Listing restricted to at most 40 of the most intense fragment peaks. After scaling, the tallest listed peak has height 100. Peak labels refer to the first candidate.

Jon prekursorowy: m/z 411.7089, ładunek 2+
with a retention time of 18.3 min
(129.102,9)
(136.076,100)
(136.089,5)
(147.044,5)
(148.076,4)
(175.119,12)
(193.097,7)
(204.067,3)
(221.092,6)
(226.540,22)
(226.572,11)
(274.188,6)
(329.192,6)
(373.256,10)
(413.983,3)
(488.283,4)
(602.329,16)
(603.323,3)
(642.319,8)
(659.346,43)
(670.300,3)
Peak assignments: 136.076 (Imm-Y) | 175.119 (y(1)) | 193.097 (a(2)) | 221.092 (b(2)) | 274.188 (y(2)) | 373.256 (y(3)) | 488.283 (y(4)) | 602.329 (y(5)) | 642.319 (y(6)-NH3) | 659.346 (y(6))
Candidate peptides:
1) YGNDVVR | almost certain
Mods: none | Formula: C35H55N11O12 | Monoisotopic mass: 821.4032 Da | Intensity explained: 74% | Cleavages seen: 6 of 6 | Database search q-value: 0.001 | Order not fixed by the main ion series: none

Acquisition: Sample conditions: organism: Fervidobacterium sp; strain: DSM 21710; genome: CP126500. Proteolysis: trypsin. The instrument in this experiment was Orbitrap Exploris 480.